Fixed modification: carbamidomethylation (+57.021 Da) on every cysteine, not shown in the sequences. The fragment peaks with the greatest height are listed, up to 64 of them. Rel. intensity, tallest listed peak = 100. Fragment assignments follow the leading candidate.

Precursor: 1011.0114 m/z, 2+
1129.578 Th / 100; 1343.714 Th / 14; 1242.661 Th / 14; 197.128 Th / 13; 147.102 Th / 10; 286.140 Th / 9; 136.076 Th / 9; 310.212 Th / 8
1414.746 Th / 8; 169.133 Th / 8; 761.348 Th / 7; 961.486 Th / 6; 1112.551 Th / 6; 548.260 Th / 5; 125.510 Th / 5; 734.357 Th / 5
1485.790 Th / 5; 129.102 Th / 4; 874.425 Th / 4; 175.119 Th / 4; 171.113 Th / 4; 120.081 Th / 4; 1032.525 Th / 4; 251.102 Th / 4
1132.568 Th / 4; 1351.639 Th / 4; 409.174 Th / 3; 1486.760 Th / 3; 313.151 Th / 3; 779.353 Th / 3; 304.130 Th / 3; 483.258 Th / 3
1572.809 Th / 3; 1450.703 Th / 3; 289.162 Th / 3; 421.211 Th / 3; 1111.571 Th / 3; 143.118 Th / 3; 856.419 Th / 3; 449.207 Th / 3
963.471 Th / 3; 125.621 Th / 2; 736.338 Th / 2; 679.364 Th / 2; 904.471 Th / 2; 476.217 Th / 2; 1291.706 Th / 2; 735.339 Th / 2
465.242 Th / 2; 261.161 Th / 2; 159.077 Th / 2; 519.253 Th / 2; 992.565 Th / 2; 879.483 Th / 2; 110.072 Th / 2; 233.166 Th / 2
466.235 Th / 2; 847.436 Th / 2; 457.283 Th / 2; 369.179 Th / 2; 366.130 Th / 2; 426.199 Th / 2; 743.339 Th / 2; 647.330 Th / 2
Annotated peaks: 1129.58 y11, 1343.71 y13, 1242.66 y12, 286.14 b3, 136.08 Imm-Y, 1414.75 y14, 761.35 b8-H2O, 961.49 y9, 1112.55 y11-NH3, 548.26 y4, 734.36 y6, 1485.79 y15, 874.43 b9-H2O, 175.12 y1, 171.11 b2, 1032.53 y10, 251.10 internal-YS, 779.35 b8, 483.26 internal-PAGGLS, 1572.81 y16, 289.16 y2, 421.21 a4, 1111.57 y11-H2O, 143.12 a2, 449.21 b4, 904.47 y8, 159.08 internal-SA, 847.44 y7, 366.13 internal-DYS, 647.33 y5
Best match: GLDYSAATLPAGGLSVCVNR (99%)
PTMs: only the fixed ones
Molecular formula: C86H141N25O29S
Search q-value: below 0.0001
Protein match: Pherophorin-C3 protein (CHLRE_06g278162v5, Q3HTK4)

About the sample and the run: This one is from Chlamydomonas reinhardtii. Sample details: strain: 21gr (CC-1690, mt+); genotype: wild type; material: cilia. Digested with trypsin. Mass spectrometer: Q Exactive HF. Fragmentation method: HCD.